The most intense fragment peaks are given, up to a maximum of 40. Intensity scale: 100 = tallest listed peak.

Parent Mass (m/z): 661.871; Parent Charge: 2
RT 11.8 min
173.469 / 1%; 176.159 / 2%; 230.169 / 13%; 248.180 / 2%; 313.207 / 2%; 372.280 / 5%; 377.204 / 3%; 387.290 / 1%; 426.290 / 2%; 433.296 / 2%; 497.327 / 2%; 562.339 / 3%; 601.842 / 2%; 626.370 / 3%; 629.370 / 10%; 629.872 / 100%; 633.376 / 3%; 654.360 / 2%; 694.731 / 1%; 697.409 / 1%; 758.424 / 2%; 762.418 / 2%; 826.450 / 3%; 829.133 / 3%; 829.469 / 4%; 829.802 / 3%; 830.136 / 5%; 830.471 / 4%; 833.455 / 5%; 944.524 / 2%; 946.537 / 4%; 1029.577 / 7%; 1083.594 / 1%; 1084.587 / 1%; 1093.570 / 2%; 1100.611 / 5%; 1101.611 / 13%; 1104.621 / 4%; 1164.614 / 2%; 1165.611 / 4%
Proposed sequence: [+229.1629]-M[+15.9949]IAEAE[+57.0215]K[+229.1629]
Confidence: low
Measured neutral mass: 1321.727 Da
Fragment annotation: {"whole tag": 230.169, "b1+": 377.204, "b2-CH4SO+": 426.290, "b3-CH4SO+": 497.327, "y2+": 562.339, "b4-CH4SO+": 626.370, "prec-CH4SO++": 629.872, "y3+": 633.376, "b5-CH4SO+": 697.409, "y4+": 762.418, "y5+": 833.455, "y6+": 946.537}

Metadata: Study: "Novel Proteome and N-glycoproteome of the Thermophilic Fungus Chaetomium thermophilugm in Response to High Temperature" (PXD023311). Species sampled: Thermochaetoides thermophila. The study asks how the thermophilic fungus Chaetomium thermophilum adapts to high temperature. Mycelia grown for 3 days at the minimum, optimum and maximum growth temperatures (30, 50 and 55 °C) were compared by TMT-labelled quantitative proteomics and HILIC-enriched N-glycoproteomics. enzyme=trypsin. Tandem mass spectra were obtained on Q Exactive Plus by means of HCD fragmentation.